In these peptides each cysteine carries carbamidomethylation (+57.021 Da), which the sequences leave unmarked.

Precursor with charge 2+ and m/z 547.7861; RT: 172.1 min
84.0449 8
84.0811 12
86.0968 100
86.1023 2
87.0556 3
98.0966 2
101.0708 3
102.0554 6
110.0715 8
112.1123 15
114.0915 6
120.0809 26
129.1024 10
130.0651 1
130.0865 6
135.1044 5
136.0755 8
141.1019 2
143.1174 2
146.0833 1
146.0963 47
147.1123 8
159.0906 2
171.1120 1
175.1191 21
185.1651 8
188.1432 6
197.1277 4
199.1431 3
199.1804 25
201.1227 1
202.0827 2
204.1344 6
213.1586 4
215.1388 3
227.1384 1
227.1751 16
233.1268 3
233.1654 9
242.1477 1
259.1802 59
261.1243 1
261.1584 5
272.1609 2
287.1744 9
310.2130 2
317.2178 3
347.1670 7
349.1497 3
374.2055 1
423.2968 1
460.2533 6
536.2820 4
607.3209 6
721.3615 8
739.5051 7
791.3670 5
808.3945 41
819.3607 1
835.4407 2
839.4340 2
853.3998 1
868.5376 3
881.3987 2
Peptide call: [+26.0157]-LFSNFLGDR 0.85; or other 0.15
PTMs: an acetaldehyde adduct on the N-terminus; Monoisotopic mass: 1093.5556 Da; Precursor mass error: +1.8 ppm; Matched intensity: 57%; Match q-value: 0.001; From protein: Glutathione S-transferase (LOC115490595, A0A674HNZ9); Taxon: Taeniopygia guttata; Precursor neutral mass: 1093.558 Da
Identified fragments: 86.0968 is immonium L/I; 87.0556 is immonium N; 112.1123 is a1; 120.0809 is immonium F; 143.1174 is internal-LG-CO; 171.1120 is internal-LG; 175.1191 is y1; 202.0827 is internal-SN; 233.1654 is internal-FL-CO; 259.1802 is a2; 261.1584 is internal-FL; 287.1744 is b2; 347.1670 is y3; 349.1497 is internal-FSN; 374.2055 is b3; 460.2533 is y4; 607.3209 is y5; 721.3615 is y6; 791.3670 is y7-NH3; 808.3945 is y7

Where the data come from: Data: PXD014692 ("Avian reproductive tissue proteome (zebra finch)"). Derived from Taeniopygia guttata. Conditions of this sample: run type: fraction series; extract: RIPA buffer protein extract, SDS-PAGE in-gel tryptic digest. Digestion of the proteins employed trypsin. Instrument used: Q Exactive. Fragmentation used: HCD.